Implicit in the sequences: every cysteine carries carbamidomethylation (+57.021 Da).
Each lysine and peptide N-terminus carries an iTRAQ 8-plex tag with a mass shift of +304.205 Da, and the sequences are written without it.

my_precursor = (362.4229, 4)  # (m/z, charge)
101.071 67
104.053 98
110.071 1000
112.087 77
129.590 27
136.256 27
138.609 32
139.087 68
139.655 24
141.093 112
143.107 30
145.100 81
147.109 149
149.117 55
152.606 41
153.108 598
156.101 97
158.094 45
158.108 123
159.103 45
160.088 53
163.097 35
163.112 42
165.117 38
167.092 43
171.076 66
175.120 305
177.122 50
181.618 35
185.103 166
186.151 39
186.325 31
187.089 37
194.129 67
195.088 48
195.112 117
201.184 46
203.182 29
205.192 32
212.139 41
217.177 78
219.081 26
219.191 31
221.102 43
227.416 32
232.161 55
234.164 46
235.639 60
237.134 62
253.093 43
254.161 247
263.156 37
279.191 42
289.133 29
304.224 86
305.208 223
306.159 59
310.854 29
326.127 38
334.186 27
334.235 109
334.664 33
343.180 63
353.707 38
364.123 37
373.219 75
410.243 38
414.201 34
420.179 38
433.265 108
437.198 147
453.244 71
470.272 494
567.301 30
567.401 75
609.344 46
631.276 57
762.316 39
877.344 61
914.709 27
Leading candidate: QHDMGHMMR 0.99
Mods: only the fixed ones | Elemental formula: C51[13C]7H95N20[15N]O16S3 | Calculated mass: 1445.6633 Da | Precursor mass error: -0.6 ppm | Intensity explained: 32% | Bonds covered: 7 of 8 | From protein: Fibronectin (FN1, A0A8C2PDG4) | Precursor neutral mass: 1445.662 Da
Interpreted peaks:
- y1, 175.12
- y2, 306.16
- y3, 437.20
- y5, 631.28
- y6, 762.32
- y7, 877.34
- b1, 433.27
- b3^2, 343.18
- y1-NH3, 158.09
- y2-NH3, 289.13
- b3-NH3^2, 334.66
- internal-MGH, 326.13
- imm(Q), 101.07
- imm(M), 104.05
- imm(H), 110.07
- imm(R-NH3), 112.09

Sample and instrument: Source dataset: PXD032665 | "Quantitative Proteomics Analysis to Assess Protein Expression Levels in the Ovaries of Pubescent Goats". Taxonomy: Capra hircus. The sample: strain: Anhui white goat; material: ovary; itraq mix: prepubertal and pubertal ovaries. The peptides come from proteins digested with trypsin. Acquired on Q Exactive HF.